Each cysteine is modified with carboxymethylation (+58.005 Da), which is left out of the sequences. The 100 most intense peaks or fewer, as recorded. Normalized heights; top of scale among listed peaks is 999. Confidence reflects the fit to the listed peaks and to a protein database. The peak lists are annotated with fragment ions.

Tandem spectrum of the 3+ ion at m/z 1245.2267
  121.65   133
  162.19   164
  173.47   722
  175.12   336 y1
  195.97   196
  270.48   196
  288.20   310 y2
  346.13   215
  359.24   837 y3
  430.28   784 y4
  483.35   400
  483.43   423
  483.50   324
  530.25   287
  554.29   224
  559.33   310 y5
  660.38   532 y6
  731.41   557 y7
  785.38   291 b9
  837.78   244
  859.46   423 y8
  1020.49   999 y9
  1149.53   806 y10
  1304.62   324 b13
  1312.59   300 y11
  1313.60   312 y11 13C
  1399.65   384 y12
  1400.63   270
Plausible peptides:
  VVGSADAGQYNLEITDAELSDDASYECQATEAALR (probable)
Modifications: only the fixed ones
Monoisotopic mass: 3732.6585 Da
Precursor mass error: -0.1 ppm
Neutral mass: 3732.658 Da

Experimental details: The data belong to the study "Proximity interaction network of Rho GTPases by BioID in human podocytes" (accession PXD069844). The specimen is from Homo sapiens. Proteolysis: trypsin. Spectra from Orbitrap Fusion.